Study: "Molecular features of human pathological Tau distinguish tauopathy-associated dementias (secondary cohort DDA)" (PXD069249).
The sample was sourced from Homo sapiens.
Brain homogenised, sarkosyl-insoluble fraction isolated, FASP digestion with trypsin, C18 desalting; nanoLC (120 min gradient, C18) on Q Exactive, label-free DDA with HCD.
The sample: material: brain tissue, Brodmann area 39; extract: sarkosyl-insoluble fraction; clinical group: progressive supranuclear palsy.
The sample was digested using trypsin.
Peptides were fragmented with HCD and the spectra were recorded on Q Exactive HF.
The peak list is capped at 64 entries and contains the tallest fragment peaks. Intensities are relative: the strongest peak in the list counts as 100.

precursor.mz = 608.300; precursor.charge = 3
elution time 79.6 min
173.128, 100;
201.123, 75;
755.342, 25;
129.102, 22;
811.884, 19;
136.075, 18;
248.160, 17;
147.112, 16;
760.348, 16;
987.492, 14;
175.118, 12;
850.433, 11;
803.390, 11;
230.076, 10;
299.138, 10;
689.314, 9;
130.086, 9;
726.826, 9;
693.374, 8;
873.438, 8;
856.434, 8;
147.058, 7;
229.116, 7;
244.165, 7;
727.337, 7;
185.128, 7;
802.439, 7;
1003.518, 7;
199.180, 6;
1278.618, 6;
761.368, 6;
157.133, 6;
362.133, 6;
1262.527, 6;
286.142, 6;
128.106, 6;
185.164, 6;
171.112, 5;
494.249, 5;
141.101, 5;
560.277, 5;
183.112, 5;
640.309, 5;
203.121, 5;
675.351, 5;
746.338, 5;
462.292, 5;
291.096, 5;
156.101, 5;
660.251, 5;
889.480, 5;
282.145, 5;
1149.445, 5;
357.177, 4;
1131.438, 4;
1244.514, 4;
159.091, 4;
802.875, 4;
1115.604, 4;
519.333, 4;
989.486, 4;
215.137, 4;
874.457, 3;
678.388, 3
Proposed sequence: TVIGC[Propionamide]SGFHGDCLTLTK
Assignment confidence: 0.90
Theoretical neutral mass: 1821.8753 Da
Matched intensity: 55%
Backbone bonds with an ion: 10 of 16
From protein: Proteasome subunit beta type-1 (PSMB1, P20618)
Residues: 78-94
Taxon: Homo sapiens
Order taken from the database: T1-V2, S6-F8, G10-D11, C12-L13, T14-L15
Identified fragments: 147.112 -> y1 | 248.160 -> y2 | 462.292 -> y4 | 678.388 -> y6 | 850.433 -> y8 | 987.492 -> y9 | 494.249 -> y9++ | 1278.618 -> y12 | 726.826 -> y13++ | 755.342 -> y14++ | 811.884 -> y15++ | 201.123 -> b2 | 129.102 -> y1-H2O | 130.086 -> y1-NH3 | 746.338 -> y14-H2O++ | 802.875 -> y15-H2O++ | 183.112 -> b2-H2O | 173.128 -> a2 | 171.112 -> internal-IG | 215.137 -> internal-LT